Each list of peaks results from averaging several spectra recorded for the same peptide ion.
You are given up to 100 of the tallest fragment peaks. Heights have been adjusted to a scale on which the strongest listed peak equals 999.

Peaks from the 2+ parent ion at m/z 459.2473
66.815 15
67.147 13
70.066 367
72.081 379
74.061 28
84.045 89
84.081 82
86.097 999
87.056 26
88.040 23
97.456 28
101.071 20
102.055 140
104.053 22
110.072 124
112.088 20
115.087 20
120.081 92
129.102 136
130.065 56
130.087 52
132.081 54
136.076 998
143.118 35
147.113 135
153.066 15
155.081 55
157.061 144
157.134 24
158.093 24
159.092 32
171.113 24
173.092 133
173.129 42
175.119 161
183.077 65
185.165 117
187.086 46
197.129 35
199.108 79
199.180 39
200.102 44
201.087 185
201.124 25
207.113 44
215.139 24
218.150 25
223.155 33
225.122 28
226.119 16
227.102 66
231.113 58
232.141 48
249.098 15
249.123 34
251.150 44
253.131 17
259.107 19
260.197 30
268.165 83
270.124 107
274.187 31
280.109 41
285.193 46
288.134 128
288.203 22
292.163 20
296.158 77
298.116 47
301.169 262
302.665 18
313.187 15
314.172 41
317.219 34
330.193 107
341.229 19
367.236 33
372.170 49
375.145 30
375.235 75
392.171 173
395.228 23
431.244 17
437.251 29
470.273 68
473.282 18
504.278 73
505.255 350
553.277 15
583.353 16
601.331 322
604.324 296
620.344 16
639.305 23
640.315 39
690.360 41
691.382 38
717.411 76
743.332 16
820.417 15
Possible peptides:
  EAIVLC(cam)GR | 0.99
Modified residues: carbamidomethylation on C6 | Calculated mass: 916.4800 Da | Matched intensity: 38% | Cleavages seen: 6 of 7 | Protein match: Putative 2-dehydro-3-deoxy-D-gluconate aldolase YagE (yagE, P75682) | Species: Escherichia coli
Fragment ions: y1 (175.12); y2 (232.14); y3 (392.17); y4 (505.26); y4²⁺ (253.13); y5 (604.32); y5²⁺ (302.67); y6 (717.41); b2 (201.09); b3 (314.17); y1-NH3 (158.09); y3-NH3 (375.15); b2-H2O (183.08); b3-H2O (296.16); b4-H2O (395.23); a1 (102.06); a2 (173.09); immonium V (72.08); immonium E-H2O (84.05); immonium L/I (86.10); immonium R-NH3 (112.09)

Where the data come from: The origin of the sample is Escherichia coli. Fragmentation = HCD.